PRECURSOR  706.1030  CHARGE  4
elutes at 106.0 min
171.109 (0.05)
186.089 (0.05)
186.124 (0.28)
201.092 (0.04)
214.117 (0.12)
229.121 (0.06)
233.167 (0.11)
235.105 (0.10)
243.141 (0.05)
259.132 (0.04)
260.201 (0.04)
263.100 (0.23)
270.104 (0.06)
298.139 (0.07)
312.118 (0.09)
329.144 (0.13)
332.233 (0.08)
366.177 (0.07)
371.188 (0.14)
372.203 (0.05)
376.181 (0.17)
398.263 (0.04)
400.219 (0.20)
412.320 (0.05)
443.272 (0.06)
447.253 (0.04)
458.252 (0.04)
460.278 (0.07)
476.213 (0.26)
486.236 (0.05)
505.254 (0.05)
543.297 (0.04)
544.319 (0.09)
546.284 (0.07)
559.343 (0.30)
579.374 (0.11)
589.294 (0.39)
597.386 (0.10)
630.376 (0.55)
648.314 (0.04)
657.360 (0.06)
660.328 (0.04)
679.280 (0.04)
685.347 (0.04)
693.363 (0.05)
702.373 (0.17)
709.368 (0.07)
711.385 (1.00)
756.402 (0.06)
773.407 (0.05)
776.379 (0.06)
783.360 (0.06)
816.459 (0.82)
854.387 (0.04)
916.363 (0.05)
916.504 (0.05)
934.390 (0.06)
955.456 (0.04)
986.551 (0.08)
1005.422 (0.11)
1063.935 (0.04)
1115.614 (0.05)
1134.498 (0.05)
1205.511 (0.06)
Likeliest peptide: NVDFLIAEYFEHVEEAVWAVEALK
Match probability: 0.99
PTMs: none
Elemental formula: C133H193N29O39
Calculated monoisotopic mass: 2820.4010 Da
Matched intensity: 55%
Bonds covered: 13 of 23
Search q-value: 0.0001
Precursor neutral mass: 2820.383 Da
Peak identities: 260.201 y2 | 460.278 y4 | 559.343 y5 | 630.376 y6 | 816.459 y7 | 986.551 y9 | 1115.614 y10 | 214.117 b2 | 329.144 b3 | 476.213 b4 | 589.294 b5 | 702.373 b6 | 773.407 b7 | 400.219 y7-NH3++ | 312.118 b3-NH3 | 685.347 b6-NH3 | 756.402 b7-NH3 | 186.124 a2 | 235.105 int(DF-CO) | 263.100 int(DF) | 366.177 int(EHV) | 371.188 int(AVEA) | 486.236 int(EAVW)

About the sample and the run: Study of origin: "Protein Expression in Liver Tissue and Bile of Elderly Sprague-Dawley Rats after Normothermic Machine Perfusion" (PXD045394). The analysed material came from Rattus norvegicus. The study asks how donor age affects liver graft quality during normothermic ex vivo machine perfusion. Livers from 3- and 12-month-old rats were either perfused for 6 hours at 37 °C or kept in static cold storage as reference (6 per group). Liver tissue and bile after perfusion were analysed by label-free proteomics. The sample: strain: Sprague-Dawley; material: liver tissue. The sample was digested using trypsin. MS instrument: impact II.